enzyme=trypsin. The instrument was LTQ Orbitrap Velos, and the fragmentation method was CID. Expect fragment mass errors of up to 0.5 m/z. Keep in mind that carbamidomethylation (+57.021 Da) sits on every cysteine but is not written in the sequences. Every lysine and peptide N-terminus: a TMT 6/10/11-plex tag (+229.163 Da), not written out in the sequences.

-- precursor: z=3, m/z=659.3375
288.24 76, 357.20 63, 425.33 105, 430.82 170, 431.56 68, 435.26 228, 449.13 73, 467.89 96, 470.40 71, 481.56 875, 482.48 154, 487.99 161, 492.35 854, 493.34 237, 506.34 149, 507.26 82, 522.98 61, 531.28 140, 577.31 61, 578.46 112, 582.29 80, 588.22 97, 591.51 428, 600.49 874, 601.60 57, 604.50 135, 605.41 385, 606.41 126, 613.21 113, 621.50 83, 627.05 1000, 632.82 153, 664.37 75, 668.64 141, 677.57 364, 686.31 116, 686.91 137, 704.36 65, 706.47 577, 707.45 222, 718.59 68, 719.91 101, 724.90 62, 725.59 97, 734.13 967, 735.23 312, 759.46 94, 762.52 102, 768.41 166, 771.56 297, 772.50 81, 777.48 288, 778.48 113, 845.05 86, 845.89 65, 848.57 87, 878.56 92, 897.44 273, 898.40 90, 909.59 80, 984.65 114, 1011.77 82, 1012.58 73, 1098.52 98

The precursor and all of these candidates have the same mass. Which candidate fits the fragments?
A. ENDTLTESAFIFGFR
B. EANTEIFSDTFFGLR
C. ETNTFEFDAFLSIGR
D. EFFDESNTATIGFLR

EFFDESNTATIGFLR, labeled D.

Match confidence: secure
What each peak is:
y2 288.24
y8-H2O++ 430.82
y3 435.26
y9-H2O++ 487.99
y4 492.35
y4 13C 493.34
b2 506.34
b8-H2O++ 591.51
b8++ 600.49
y5 605.41
y5 13C 606.41
b9-H2O++ 627.05
b10-H2O++ 677.57
b10++ 686.31
y6 706.47
y6 13C 707.45
b11-H2O++ 734.13
y7-H2O 759.46
b12-H2O++ 762.52
b4 768.41
b12++ 771.56
y7 777.48
y7 13C 778.48
b13++ 845.05
y8 878.56
b5 897.44
b5 13C 898.40
b7 1098.52